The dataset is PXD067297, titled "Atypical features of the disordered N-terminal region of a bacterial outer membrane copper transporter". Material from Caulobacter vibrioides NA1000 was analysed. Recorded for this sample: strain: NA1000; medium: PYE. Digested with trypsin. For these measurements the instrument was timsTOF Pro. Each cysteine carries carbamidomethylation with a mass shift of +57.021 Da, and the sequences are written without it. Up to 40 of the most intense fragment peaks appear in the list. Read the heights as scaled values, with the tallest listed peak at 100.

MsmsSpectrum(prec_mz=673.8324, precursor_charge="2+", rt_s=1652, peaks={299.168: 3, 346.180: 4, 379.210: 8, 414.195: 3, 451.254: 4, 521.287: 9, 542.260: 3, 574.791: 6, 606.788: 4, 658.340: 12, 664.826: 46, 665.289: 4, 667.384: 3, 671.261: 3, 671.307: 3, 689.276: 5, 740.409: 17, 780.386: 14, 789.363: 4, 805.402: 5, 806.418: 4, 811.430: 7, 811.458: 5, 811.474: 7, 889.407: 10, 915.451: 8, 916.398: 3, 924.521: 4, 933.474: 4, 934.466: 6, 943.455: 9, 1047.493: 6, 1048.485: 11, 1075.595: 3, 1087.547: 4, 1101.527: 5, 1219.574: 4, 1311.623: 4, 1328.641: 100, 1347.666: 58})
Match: QAVDQFHAAFGR (prob. 99%)
Mods: none
Chemical formula: C60H87N19O17
Calculated mass: 1345.6527 Da
Protein's organism: Caulobacter vibrioides
Observed mass: 1345.650 Da
Order not shown by the fragments: Q1-V3, F10-R12
Assigned peaks: y3+ 379.210, y5+ 521.287, y6+ 658.340, y7+ 805.402, y8+ 933.474, y9+ 1048.485, b3+ 299.168, b4+ 414.195, b5+ 542.260, b6-H2O+ 671.307, precursor-H2O++ 664.826